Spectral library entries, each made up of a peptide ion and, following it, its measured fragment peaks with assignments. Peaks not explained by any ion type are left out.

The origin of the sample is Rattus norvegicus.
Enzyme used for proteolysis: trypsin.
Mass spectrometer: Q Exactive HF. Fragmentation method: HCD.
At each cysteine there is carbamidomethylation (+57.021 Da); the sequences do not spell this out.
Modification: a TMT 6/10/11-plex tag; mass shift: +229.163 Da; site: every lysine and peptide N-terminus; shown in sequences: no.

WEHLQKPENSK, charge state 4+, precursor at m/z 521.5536
101.07 9 immonium Q
102.06 14 immonium E
110.07 63 immonium H
230.17 100 cleaved tag
341.68 33 b3 2+
376.28 74 y1
398.22 6 b4 2+
402.23 9 y5 2+
416.25 5 b1
427.59 13 b6 3+
462.25 10 b5 2+
463.31 11 y2
517.30 9 parent-NH3 4+
545.29 29 b2
577.35 19 y3
580.86 17 y6 2+
636.38 9 y7-NH3 2+
640.87 15 b6 2+
644.88 26 y7 2+
654.36 4 a3
682.35 31 b3
701.43 17 y8 2+
706.40 6 y4
795.44 8 b4
803.45 37 y5
Match confidence: near certain, 99%

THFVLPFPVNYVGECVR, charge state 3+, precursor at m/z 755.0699
102.06 5 immonium E
110.07 9 immonium H
120.08 77 immonium F
133.04 5 immonium C(cam)
136.08 10 immonium Y
169.13 45 PV-CO internal
175.12 22 y1
183.15 6 LP-CO internal
197.13 24 PV internal
211.14 14 LP internal
217.13 54 PF-CO internal
230.17 26 cleaved tag
234.64 7 b2 2+
245.13 20 PF internal
250.12 9 NY-CO internal
278.11 5 NY internal
308.18 61 b3 2+
311.17 28 PVN internal
331.22 10 b1
342.18 6 PFP internal
357.71 53 b4 2+
377.18 5 VNY internal
414.25 56 b5 2+
434.22 14 y3
441.25 7 PFPV internal
462.78 18 b6 2+
468.28 66 b2
474.24 12 PVNY internal
536.31 9 b7 2+
563.26 5 y4
573.30 9 PVNYV internal
584.84 5 b8 2+
587.35 12 a3
596.79 12 y10 2+
615.35 65 b3
620.28 59 y5
686.42 11 a4
691.40 5 b10 2+
714.42 98 b4
719.35 49 y6
799.50 16 a5
827.50 100 b5
882.41 35 y7
979.44 5 y8-NH3
996.46 86 y8
1043.63 8 a7
1071.62 30 b7
1095.53 22 y9
1175.55 6 y10-NH3
1192.58 94 y10
1339.64 14 y11
1436.70 30 y12
1437.70 30 y12 M+1
Match confidence: near certain, 99%